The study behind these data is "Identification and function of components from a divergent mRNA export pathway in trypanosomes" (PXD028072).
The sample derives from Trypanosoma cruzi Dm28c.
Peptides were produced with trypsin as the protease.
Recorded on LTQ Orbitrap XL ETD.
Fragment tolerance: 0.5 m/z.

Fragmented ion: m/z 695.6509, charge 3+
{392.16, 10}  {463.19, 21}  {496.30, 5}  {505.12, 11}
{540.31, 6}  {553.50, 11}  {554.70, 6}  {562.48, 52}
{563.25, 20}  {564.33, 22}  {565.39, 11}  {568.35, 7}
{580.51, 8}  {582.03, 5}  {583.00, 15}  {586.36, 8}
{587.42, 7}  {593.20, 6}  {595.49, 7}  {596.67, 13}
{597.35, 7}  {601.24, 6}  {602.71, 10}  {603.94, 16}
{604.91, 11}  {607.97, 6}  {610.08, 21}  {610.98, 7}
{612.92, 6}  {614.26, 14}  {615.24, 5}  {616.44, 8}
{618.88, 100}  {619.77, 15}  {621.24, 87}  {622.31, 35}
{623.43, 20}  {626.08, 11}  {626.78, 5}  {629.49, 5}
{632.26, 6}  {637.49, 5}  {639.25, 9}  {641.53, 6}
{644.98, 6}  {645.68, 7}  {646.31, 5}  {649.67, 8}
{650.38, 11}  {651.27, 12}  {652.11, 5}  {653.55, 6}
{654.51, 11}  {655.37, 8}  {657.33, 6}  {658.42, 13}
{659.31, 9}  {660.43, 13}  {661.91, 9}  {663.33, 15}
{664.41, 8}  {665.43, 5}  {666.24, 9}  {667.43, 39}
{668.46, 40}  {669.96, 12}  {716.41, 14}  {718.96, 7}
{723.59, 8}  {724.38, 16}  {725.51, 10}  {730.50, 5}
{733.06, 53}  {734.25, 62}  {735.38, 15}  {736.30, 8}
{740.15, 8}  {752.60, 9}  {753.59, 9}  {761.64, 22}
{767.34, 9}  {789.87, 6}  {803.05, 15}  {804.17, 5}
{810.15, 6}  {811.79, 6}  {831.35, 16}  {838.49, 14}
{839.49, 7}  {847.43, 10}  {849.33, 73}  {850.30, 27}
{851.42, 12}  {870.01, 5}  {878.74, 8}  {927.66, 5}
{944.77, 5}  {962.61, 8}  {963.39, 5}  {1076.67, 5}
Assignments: {"y(3)": 392.16, "y(4)": 463.19, "y(5)": 564.33, "y(6)": 621.24, "y(7)": 734.25, "y(8)": 849.33, "b(6)": 767.34, "b(9)++": 505.12, "b(10)++": 562.48, "b(11)++": 618.88, "b(13)++": 733.06, "b(15)++": 811.79, "b(16)++": 847.43, "y(8)-H2O": 831.35, "b(12)-H2O++": 667.43, "y(6) M+1": 622.31, "y(7) M+1": 735.38, "y(8) M+1": 850.30}
Matches:
  TPMHHYAGNNLDLGTAC[Carbamidomethyl]GR 99%
Error: -0.4 ppm
Share of listed intensity explained: 45%
Bonds covered: 9 of 18
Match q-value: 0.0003
Neutral mass: 2083.931 Da
Stretches of unproven order: T1-Y6, A7-N9, C17-R19